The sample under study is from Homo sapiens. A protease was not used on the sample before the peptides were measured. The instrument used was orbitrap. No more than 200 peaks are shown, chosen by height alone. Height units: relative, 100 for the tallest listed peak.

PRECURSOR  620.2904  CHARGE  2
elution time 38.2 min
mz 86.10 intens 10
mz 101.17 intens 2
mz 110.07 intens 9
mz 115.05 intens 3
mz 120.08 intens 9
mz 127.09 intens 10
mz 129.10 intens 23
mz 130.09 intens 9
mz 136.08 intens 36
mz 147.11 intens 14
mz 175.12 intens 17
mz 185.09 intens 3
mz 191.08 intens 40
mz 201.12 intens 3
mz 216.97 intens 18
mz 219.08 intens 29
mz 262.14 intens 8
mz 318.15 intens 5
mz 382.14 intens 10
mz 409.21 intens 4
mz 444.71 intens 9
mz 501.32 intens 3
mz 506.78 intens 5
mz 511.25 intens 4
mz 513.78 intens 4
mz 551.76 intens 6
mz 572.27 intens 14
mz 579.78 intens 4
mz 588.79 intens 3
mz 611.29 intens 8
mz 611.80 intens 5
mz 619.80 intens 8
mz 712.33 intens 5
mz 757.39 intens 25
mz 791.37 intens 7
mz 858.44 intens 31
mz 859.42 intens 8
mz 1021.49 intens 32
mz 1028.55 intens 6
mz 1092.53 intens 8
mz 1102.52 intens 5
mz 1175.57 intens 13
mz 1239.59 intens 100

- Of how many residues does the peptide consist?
  It contains 10 residues.

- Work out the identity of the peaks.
  y1 147.11; y2 262.14; y3 409.21; y4 572.27; y6 757.39; y7 858.44; y8 1021.49; y8^2 511.25; y9 1092.53; b2 219.08; b3 382.14; y1-H2O 129.10; y1-NH3 130.09; b3-CH4SO 318.15; a2 191.08; precursor-H2O^2 611.29; imm(F) 120.08; imm(Y) 136.08

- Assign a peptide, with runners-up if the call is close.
  M[Oxidation]AYTGKYFDK
Posterior probability: 0.99
Runners-up: none found

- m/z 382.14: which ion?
  It is b3 at m/z 382.14: the first 3 residues (MAY), charge 1+.

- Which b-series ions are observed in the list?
  b2 and b3.

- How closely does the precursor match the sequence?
  m/z calculated: 620.2894. Resulting error: +1.7 ppm.